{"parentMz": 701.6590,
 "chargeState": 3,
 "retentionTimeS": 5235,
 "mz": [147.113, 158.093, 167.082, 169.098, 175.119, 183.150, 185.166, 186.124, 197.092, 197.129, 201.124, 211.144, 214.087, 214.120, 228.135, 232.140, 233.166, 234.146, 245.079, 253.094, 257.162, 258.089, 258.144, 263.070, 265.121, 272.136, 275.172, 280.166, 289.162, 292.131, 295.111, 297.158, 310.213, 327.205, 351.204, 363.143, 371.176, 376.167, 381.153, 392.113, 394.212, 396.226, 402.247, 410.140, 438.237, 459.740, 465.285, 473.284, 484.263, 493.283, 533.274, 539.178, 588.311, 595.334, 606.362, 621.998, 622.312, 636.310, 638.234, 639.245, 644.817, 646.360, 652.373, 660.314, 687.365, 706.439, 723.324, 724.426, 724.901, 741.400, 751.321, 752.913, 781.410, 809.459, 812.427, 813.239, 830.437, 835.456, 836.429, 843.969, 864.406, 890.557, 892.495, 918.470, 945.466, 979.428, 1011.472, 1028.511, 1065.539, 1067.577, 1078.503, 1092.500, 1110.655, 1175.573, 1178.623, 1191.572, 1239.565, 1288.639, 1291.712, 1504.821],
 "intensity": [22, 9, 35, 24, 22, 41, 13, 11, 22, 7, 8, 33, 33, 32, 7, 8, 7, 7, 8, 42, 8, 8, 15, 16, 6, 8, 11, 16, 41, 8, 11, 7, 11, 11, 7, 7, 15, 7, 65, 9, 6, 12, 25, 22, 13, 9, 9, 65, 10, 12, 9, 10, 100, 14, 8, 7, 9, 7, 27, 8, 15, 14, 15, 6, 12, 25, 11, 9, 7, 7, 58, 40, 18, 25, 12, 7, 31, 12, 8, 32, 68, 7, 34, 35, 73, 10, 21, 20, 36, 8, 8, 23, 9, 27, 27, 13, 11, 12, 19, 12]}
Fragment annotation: 588.311 (y6), 945.466 (y9), 864.406 (b7), 473.284 (y5), 381.153 (b3), 751.321 (b6), 253.094 (b2), 289.162 (y3), 830.437 (y8), 1175.573 (y11-CH4SO), 638.234 (b5), 402.247 (y4), 1092.500 (y10), 410.140 (int. FM(+15.99)D), 175.119 (y1), 1011.472 (b8), 371.176 (int. PC(+57.02)I), 812.427 (y8-H2O), 723.324 (a6), 1239.565 (y11), 484.263 (int. PC(+57.02)II), 539.178 (int. FM(+15.99)DE), 392.113 (int. M(+15.99)DE), 158.093 (y1-NH3), 232.140 (y2), 272.136 (y3-NH3), 376.167 (b6^2+), 228.135 (int. IGG), 363.143 (b3-H2O), 351.204 (y7^2+)
Top candidate: DHQPC(+57.02)IIFM(+15.99)DEIDAIGGR
Estimated probability: 0.99
Modifications: carbamidomethylation on C5 and oxidation on M9 | Elemental formula: C89H139N25O30S2 | Calculated mass: 2101.9561 Da | Precursor mass error: -0.4 ppm | Matched intensity: 44% | Cleavages seen: 15 of 17 | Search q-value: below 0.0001 | Species: Homo sapiens | Measured neutral mass: 2101.955 Da | Order not shown by the fragments: D1-H2, P4-C5

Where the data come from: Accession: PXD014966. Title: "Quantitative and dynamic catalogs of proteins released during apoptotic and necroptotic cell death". Species of origin: Homo sapiens. Sample details: time: 7 h; method: label-free. Cleavage enzyme: trypsin. Ions fragmented via HCD.